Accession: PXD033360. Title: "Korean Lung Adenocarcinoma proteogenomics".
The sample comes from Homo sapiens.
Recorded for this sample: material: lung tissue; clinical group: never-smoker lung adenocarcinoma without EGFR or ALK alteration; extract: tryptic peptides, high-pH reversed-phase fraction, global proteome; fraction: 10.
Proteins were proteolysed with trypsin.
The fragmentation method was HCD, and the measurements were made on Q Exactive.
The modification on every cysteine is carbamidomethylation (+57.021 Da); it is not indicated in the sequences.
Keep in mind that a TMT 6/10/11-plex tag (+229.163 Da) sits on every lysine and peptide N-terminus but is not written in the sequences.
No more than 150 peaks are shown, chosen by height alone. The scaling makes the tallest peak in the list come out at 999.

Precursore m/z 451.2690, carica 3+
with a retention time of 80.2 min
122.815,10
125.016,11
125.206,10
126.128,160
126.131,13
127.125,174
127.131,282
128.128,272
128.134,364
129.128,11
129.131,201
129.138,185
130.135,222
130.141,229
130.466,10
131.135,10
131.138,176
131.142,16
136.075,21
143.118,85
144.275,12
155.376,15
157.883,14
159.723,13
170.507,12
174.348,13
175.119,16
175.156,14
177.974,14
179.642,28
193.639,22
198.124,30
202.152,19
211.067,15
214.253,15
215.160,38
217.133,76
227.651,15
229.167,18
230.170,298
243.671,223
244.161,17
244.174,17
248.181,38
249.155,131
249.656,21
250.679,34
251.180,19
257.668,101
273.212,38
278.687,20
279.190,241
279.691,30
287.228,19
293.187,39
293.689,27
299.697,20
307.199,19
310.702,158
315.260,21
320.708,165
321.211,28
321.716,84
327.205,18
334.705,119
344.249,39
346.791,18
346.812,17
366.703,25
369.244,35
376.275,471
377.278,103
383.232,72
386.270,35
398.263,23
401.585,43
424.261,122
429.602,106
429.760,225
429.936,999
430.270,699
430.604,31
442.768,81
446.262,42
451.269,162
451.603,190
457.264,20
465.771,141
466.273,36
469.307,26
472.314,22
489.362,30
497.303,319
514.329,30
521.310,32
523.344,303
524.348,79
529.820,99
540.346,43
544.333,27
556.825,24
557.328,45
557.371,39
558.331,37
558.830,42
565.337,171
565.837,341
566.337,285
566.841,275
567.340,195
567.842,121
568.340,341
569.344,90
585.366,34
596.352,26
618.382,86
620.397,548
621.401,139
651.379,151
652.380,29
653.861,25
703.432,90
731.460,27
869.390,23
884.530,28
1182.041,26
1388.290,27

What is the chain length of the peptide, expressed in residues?
Peptide length = 7 residues.

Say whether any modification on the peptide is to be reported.
Yes, the following: oxidation on M4.

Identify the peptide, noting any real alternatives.
RQAM[Oxidation]PFK (secure, 99%)

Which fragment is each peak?
precursor-CH4SO³⁺: 429.936
precursor-CH4SO³⁺ iso1: 430.270
y(3): 620.397
y(1): 376.275
tag reporter: 128.134
b(3)-NH3: 568.340
b(2)-NH3: 497.303
y(2): 523.344
cleaved tag: 230.170
tag reporter: 127.131
tag reporter: 128.128
tag reporter: 130.141
tag reporter: 130.135
tag reporter: 129.131
precursor³⁺ iso1: 451.603
tag reporter: 129.138
tag reporter: 131.138
tag reporter: 127.125
precursor³⁺: 451.269
tag reporter: 126.128
y(3)²⁺: 310.702
y(3) iso1: 621.401
b(2)-NH3²⁺: 249.155
y(1) iso1: 377.278
b(2)²⁺: 257.668
b(3)-NH3 iso1: 569.344
y(4)-CH4SO: 703.432
y(2) iso1: 524.348
a(3): 557.371
b(3)²⁺: 293.187
b(1): 386.270
b(3): 585.366
precursor-CH4SO³⁺ iso2: 430.604
b(2): 514.329
b(3)²⁺ iso1: 293.689
b(4)²⁺: 366.703
b(1)²⁺: 193.639
b(2)-NH3²⁺ iso1: 249.656
tag reporter: 131.142
tag reporter: 126.131
tag reporter: 129.128
tag reporter: 131.135

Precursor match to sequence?
Calc. m/z 451.2689, error +0.3 ppm.

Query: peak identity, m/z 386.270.
m/z 386.270 represents b(1), namely the first residue (R), charge 1+.